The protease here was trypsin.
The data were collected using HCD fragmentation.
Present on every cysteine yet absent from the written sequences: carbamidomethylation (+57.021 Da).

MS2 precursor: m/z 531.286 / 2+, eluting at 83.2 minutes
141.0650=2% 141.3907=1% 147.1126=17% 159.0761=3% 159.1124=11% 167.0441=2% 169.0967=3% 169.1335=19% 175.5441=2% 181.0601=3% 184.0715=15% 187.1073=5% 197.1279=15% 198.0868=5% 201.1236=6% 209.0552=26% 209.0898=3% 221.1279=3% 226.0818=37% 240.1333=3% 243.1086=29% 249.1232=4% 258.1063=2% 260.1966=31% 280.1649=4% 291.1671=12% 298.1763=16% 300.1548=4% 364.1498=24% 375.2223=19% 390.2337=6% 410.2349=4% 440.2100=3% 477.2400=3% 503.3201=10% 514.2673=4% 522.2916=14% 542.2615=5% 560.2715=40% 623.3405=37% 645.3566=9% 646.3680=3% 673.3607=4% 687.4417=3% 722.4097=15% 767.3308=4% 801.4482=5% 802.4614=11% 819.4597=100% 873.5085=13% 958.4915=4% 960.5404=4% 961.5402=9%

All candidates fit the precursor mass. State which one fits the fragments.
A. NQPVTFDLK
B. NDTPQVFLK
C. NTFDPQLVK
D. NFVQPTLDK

NQPVTFDLK, listed as A.

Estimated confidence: 0.99
Fragment annotation: y1 (147.1126), PV-CO internal (169.1335), PV internal (197.1279), VT internal (201.1236), TF-CO internal (221.1279), b2-NH3 (226.0818), b2 (243.1086), TF internal (249.1232), y2 (260.1966), PVT-H2O internal (280.1649), PVT internal (298.1763), TFD internal (364.1498), y3 (375.2223), y7++ (410.2349), y4 (522.2916), PVTFD internal (560.2715), y5 (623.3405), y6 (722.4097), y7-H2O (801.4482), y7 (819.4597)
Likely also present: VSADALLVSGK (2+, m/z 530.31): b2 (187.1073), y3 (291.1671), y4 (390.2337), y5 (503.3201), y7 (687.4417), y8 (802.4614), y9 (873.5085), y10 (960.5404)